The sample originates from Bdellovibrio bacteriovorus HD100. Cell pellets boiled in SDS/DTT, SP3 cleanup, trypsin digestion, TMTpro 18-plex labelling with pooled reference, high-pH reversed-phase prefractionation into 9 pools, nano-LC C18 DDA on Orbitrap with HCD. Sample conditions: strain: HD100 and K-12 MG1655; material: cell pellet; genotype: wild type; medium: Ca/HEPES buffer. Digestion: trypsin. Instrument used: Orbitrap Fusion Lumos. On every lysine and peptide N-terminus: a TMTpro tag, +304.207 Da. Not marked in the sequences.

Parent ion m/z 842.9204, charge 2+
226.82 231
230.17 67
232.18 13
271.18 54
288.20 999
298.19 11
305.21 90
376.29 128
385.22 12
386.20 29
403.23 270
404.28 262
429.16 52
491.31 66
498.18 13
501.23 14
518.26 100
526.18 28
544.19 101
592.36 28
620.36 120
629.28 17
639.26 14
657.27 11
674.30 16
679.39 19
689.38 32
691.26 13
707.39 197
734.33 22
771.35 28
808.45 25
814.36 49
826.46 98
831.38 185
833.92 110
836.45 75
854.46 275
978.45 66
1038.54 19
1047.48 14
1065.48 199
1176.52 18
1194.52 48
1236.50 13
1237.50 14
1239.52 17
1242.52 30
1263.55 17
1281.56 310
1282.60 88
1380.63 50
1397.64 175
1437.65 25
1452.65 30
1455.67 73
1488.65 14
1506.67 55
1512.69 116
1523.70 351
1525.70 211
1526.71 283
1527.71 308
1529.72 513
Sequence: VSESFPSEDDLR (almost certain)
Modified residues: only the fixed ones
Precursor mass error: -0.8 ppm
Intensity explained: 62%
Backbone bonds with an ion: 10 of 11
Organism: Bdellovibrio bacteriovorus
Neutral mass: 1683.826 Da
Stretches of unproven order: L11-R12
Labelled peaks:
| m/z | ion |
|---|---|
| 288.20 | y2 |
| 403.23 | y3 |
| 518.26 | y4 |
| 734.33 | y6 |
| 831.38 | y7 |
| 978.45 | y8 |
| 1065.48 | y9 |
| 1194.52 | y10 |
| 1281.56 | y11 |
| 404.28 | b1 |
| 491.31 | b2 |
| 620.36 | b3 |
| 707.39 | b4 |
| 854.46 | b5 |
| 1038.54 | b7 |
| 1397.64 | b10 |
| 271.18 | y2-NH3 |
| 385.22 | y3-H2O |
| 386.20 | y3-NH3 |
| 501.23 | y4-NH3 |
| 814.36 | y7-NH3 |
| 1047.48 | y9-H2O |
| 1176.52 | y10-H2O |
| 1263.55 | y11-H2O |
| 689.38 | b4-H2O |
| 836.45 | b5-H2O |
| 376.29 | a1 |
| 592.36 | a3 |
| 679.39 | a4 |
| 826.46 | a5 |
| 833.92 | p-H2O(2+) |
| 429.16 | int(PSED) |
| 544.19 | int(PSEDD) |
| 657.27 | int(PSEDDL) |
| 305.21 | tag ion |